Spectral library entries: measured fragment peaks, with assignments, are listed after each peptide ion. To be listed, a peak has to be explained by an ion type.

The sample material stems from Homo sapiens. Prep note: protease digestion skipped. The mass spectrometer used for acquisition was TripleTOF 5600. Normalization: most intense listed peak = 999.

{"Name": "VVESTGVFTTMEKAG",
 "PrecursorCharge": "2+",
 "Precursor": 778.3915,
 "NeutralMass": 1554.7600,
 "peaks": [[1357.6240, 903, "y13"], [1339.6350, 253, "y13-H2O"], [1228.5880, 586, "y12"], [1141.5670, 316, "y11"], [1040.5110, 665, "y10"], [884.4160, 448, "y8"], [740.8830, 147, "b14²⁺"], [737.3550, 283, "y7"], [636.2980, 138, "y6"], [555.2820, 202, "b6-H2O"], [535.2670, 169, "y5"], [498.2620, 150, "b5-H2O"], [404.2120, 190, "y4"], [389.1810, 160, "int. MEK"], [386.2020, 140, "y4-H2O"], [328.1840, 197, "b3"], [275.1690, 472, "y3"], [258.1390, 254, "y3-NH3"], [217.0810, 164, "int. ES"], [199.1430, 859, "b2"], [171.1450, 999, "a2"], [120.0790, 153, "imm. F"]]}
Match confidence: 99%